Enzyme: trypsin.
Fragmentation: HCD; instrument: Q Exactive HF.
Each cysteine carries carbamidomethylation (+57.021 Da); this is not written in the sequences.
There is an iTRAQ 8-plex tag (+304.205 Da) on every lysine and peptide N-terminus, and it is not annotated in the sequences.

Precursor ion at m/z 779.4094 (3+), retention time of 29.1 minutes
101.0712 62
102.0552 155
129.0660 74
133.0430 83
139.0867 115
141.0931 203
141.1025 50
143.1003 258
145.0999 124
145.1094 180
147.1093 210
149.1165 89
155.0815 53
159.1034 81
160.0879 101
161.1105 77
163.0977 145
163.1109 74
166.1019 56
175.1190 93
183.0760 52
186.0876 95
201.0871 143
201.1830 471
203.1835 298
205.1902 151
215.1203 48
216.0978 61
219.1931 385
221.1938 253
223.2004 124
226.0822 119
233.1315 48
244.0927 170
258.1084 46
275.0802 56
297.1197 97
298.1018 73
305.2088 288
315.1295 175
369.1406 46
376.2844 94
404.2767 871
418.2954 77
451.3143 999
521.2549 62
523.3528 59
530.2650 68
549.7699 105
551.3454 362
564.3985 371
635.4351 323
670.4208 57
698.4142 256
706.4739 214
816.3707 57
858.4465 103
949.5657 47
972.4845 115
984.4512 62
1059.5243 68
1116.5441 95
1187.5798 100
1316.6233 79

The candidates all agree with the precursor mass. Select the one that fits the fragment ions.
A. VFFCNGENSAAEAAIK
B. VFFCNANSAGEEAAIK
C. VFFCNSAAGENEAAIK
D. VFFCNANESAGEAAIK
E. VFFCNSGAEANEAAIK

It is E, VFFCNSGAEANEAAIK. Looking at matched b and y ions, we get 9 for A, 9 for B, 11 for C, 9 for D and 14 for E.

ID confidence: 99%
Peak identities: internal GA-CO at 101.0712; imm(E) at 102.0552; internal GA at 129.0660; imm(C(cam)) at 133.0430; internal AE-H2O at 183.0760; internal AN at 186.0876; internal AE at 201.0871; internal SGA at 216.0978; internal NE-H2O at 226.0822; internal NE at 244.0927; internal GAE at 258.1084; internal CN at 275.0802; internal EAN-H2O at 297.1197; whole tag at 305.2088; internal EAN at 315.1295; a1 at 376.2844; b1 at 404.2767; y1 at 451.3143; a2 at 523.3528; b2 at 551.3454; y2 at 564.3985; y3 at 635.4351; a3 at 670.4208; b3 at 698.4142; y4 at 706.4739; b4 at 858.4465; y6 at 949.5657; b5 at 972.4845; b6 at 1059.5243; b7 at 1116.5441; b8 at 1187.5798; b9 at 1316.6233